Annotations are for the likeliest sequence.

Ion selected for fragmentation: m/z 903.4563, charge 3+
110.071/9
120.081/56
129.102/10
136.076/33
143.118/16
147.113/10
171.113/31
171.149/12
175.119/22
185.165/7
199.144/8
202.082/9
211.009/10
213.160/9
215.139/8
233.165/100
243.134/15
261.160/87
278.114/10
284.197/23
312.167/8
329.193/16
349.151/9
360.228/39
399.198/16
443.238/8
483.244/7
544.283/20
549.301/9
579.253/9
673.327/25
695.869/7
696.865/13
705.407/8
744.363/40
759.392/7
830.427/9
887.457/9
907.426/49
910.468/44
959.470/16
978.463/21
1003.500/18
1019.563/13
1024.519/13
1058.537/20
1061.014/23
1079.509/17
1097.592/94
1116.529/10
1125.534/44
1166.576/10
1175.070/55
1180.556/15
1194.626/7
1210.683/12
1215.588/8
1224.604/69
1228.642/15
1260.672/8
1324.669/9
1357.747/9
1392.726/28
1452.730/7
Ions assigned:
120.081	imm. F
136.076	imm. Y
171.149	VV-CO internal
175.119	y1
185.165	IV-CO internal
199.144	VV internal
213.160	IV internal
215.139	LT internal
233.165	a2
243.134	EL internal
261.160	b2
312.167	y3-NH3
329.193	y3
360.228	b3
443.238	y4
544.283	y5
673.327	y6
744.363	y7
907.426	y8
910.468	y16^2
959.470	y17-NH3^2
978.463	y9
1003.500	y18^2
1061.014	y19^2
1079.509	y10
1116.529	y20-H2O^2
1125.534	y20^2
1175.070	y21^2
1180.556	y11
1215.588	y22-H2O^2
1224.604	y22^2
Rank 1: FIVVEDADLRQELTTAYAETNPGR (near certain, 99%)
Formula: C118H186N32O41
Intensity explained: 66%
Bond coverage: 16 of 23
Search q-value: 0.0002
Observed mass: 2707.347 Da
Residues whose order the peaks leave open: F1-I2, A7-D8, L9-L13, P22-G23
Probably co-isolated: IGIAGAGTM(ox)GSGIAQIFAR, charge 2, m/z 903.98; its peaks: b2 171.113, b3 284.197, y6 705.407, y10 1019.563, y13 1324.669, y15 1452.730

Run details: Proteins were digested with trypsin. The measurements used Orbitrap Exploris 480 as the mass spectrometer and HCD for fragmentation.